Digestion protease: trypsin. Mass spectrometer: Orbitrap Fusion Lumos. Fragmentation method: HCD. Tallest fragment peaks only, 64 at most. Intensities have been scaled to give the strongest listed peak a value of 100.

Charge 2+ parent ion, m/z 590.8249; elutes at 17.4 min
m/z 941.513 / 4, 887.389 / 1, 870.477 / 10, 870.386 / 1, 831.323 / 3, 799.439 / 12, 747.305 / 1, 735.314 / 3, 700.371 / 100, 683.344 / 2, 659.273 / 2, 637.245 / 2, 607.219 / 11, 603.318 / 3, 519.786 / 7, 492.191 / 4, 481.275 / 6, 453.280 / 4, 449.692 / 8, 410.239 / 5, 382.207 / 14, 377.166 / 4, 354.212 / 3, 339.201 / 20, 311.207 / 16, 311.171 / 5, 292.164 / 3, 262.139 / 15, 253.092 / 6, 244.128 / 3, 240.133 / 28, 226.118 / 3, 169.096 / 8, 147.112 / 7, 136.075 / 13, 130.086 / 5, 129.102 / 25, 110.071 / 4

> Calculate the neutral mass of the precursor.
The m/z less the proton mass (1.00728), all multiplied by 2, is 1179.635 Da.

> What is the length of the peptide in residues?
Peptide length = 13 residues.

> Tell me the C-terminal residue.
Arginine, written R.

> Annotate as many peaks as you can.
ion	m/z
y6	603.318
y7 +P	700.371
y8 +V	799.439
y9 +A	870.477
y10 +A	941.513
y11 2+ +P	519.786
b3 +AAP	240.133
b4 +A	311.171
b5 +A	382.207
b6 +V	481.275
y7-NH3	683.344
a5	354.212
a6	453.280
internal AP	169.096
internal PAAV	339.201

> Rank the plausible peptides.
AAPAAVPSAAQAR
Confidence: 99%

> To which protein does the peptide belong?
non-specific serine/threonine protein kinase (pknA, I7F4E4), residues 292 to 304.

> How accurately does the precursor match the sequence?
The mass error is -0.7 ppm, as the calculated m/z is 590.8253.

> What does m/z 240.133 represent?
Peak m/z 240.133 -> b3: the first 3 residues (AAP), charge 1+.

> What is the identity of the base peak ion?
m/z 700.371 is due to y7, that is, the last 7 residues (PSAAQAR), charge 1+.